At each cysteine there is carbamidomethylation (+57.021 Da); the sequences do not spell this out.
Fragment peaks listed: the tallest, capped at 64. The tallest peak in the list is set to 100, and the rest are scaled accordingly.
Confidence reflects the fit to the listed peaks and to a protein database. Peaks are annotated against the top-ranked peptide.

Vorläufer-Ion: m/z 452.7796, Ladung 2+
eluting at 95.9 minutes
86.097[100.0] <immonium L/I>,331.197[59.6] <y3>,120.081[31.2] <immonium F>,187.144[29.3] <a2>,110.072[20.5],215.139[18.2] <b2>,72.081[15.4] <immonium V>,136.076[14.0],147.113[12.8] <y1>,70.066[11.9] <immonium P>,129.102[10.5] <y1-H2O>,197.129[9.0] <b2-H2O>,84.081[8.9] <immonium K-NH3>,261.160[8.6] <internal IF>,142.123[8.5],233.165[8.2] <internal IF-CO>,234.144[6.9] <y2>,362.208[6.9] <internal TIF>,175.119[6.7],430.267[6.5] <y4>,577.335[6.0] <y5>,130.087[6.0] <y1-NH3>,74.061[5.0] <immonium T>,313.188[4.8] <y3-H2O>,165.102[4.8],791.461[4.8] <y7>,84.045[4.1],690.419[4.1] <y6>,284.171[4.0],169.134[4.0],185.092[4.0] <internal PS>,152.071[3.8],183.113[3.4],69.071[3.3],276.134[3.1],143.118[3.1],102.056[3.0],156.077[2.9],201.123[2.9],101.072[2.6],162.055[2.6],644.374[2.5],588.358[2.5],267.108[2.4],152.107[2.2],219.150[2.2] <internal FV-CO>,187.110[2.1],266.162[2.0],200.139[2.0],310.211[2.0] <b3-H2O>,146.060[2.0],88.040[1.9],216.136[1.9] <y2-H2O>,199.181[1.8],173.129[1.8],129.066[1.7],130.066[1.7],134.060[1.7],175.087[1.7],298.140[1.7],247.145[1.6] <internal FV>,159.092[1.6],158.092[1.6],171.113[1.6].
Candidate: ITIFVPSK
Chance of being right: 99%
Close rivals: none
Formula: C44H73N9O11
Bond coverage: 7 of 7
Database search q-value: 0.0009
From protein: Transthyretin-like family protein (ttr-7, Q7YZH4)
Observed mass: 903.545 Da
Order not shown by the fragments: none

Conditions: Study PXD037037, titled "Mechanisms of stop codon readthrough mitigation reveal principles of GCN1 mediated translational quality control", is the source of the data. The study covers Caenorhabditis elegans and Homo sapiens. Enzyme: trypsin. The peptide ions were fragmented by HCD; the mass spectrometer was Q Exactive HF.